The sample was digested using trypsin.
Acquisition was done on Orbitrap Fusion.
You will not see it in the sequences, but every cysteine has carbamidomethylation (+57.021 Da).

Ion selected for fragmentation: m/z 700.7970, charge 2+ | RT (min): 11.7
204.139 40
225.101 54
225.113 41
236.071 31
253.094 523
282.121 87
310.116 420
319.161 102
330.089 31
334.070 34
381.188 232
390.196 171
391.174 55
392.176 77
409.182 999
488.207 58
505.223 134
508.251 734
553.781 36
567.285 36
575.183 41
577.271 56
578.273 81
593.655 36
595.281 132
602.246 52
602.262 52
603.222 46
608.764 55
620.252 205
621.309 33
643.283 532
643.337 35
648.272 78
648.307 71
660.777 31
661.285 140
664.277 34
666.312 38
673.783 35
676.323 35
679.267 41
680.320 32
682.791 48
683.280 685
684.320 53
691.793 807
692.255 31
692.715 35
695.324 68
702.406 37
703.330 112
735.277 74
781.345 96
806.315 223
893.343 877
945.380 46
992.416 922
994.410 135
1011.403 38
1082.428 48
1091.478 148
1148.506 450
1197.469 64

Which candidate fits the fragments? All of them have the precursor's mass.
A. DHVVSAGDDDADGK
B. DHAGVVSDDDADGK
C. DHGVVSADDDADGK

C, which is DHGVVSADDDADGK. b and y ions with a match: 14 for A, 14 for B and 22 for C.

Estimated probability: 99%
Fragment annotation: 225.101: a2 | 253.094: b2 | 282.121: a3 | 310.116: b3 | 319.161: y3 | 381.188: a4 | 390.196: y4 | 391.174: b8^2+ | 409.182: b4 | 505.223: y5 | 508.251: b5 | 567.285: a6 | 577.271: b6-H2O | 595.281: b6 | 602.246: y6-H2O | 603.222: y6-NH3 | 620.252: y6 | 643.283: y13^2+ | 648.307: b7-H2O | 666.312: b7 | 691.793: precursor-H2O^2+ | 735.277: y7 | 781.345: b8 | 806.315: y8 | 893.343: y9 | 992.416: y10 | 1011.403: b10 | 1082.428: b11 | 1091.478: y11 | 1148.506: y12 | 1197.469: b12